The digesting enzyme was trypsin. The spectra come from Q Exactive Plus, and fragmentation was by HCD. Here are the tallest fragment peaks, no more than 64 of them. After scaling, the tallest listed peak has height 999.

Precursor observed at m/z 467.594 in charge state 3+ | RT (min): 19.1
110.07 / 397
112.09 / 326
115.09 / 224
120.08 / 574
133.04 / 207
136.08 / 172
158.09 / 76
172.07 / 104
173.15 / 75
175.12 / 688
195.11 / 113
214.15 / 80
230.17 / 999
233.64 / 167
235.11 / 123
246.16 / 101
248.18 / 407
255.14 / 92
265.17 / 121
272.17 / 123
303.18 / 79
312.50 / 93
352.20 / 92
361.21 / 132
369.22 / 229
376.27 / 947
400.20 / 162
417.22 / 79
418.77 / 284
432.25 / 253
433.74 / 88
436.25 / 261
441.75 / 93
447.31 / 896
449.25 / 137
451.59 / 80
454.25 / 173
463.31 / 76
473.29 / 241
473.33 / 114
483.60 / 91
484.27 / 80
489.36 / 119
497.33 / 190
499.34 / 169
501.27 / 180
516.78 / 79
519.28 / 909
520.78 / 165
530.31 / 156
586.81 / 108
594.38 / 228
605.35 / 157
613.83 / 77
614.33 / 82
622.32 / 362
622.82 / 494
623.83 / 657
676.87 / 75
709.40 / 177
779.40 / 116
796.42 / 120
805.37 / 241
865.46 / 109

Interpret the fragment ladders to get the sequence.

Precursor neutral mass is 1399.760 Da (m/z 467.594, charge state 3+).

y ladder, starting at 19.018 for water plus a proton, read from the C-terminus:
y1 175.12: +156.10 = R
y2 272.17: +97.05 = P
y3 369.22: +97.05 = P
Delta mass, final y ion to intact peptide (MH+): 1031.55 = a stretch that the mass alone does not identify

With a proton (1.007) as the starting point, the b ladder from the N-terminus reads:
b1 361.21: +360.20 = M with the terminal +229.16
b2 432.25: +71.04 = A
b3 519.28: +87.03 = S
b5 779.40: +260.12 = a gap consistent with L/I + M(+15.99), or P + Y

The complement of y 369.22 lies 253.15 from b 779.40: a gap consistent with P + R

Combined: (tmt)-MAS[260.12 Da][253.15 Da]PPR. These steps give only the mass of each gap.

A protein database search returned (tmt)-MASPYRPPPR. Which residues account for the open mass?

- PY: calculated 260.116, observed 260.12
- RP: calculated 253.154, observed 253.15
Whole peptide: calculated 1399.760 Da, measured 1399.760.

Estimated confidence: near certain, 99%
Ion assignments:
- y(1), 175.12
- y(2), 272.17
- y(3), 369.22
- y(4)++, 233.64
- y(7)++, 441.75
- y(9)++, 520.78
- b(1), 361.21
- b(2), 432.25
- b(3), 519.28
- b(5), 779.40
- b(7)++, 516.78
- b(9)++, 613.83
- y(1)-NH3, 158.09
- y(2)-NH3, 255.14
- y(3)-NH3, 352.20
- y(4)-NH3, 449.25
- y(5)-NH3, 605.35
- y(5)-NH3++, 303.18
- y(7)-NH3, 865.46
- b(3)-H2O, 501.27
- internal PYR, 417.22
- Imm-R-NH3, 112.09
- Imm-Y, 136.08
- tag ion, 230.17
- b(9)++ 13C, 614.33